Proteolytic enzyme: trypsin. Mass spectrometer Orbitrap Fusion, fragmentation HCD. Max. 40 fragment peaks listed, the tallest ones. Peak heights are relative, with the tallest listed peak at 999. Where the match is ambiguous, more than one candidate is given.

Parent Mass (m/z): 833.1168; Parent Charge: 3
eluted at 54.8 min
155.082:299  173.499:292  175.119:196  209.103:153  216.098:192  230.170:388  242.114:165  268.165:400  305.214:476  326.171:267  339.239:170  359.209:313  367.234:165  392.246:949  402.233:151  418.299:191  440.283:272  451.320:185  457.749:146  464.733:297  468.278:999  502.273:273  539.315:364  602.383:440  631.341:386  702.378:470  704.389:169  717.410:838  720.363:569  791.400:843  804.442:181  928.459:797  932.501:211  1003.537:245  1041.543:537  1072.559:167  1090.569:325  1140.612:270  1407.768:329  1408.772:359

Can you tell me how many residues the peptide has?
22 residues.

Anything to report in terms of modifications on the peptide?
Reportable modification: yes; a TMTpro tag on the N-terminus.

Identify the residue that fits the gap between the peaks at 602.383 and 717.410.
The difference is 115.027, which corresponds to aspartate (D), residue mass 115.027.

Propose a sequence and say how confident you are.
1) [TMTpro]-SPLDSQASPGLVLHAGATTSQR (0.99)

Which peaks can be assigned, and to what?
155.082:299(int PG)  173.499:292(unassigned)  175.119:196(y1)  209.103:153(int HA)  216.098:192(int SQ)  230.170:388(unassigned)  242.114:165(int SPG)  268.165:400(int PGL)  305.214:476(whole tag)  326.171:267(int PLD)  339.239:170(unassigned)  359.209:313(unassigned)  367.234:165(int PGLV)  392.246:949(b1)  402.233:151(unassigned)  418.299:191(unassigned)  440.283:272(unassigned)  451.320:185(unassigned)  457.749:146(unassigned)  464.733:297(y9^2+)  468.278:999(unassigned)  502.273:273(unassigned)  539.315:364(unassigned)  602.383:440(b3)  631.341:386(unassigned)  702.378:470(unassigned)  704.389:169(y14^2+)  717.410:838(b4)  720.363:569(y7)  791.400:843(y8)  804.442:181(b5)  928.459:797(y9)  932.501:211(b6)  1003.537:245(b7)  1041.543:537(y10)  1072.559:167(b8-18)  1090.569:325(b8)  1140.612:270(y11)  1407.768:329(y14)  1408.772:359(y14 13C)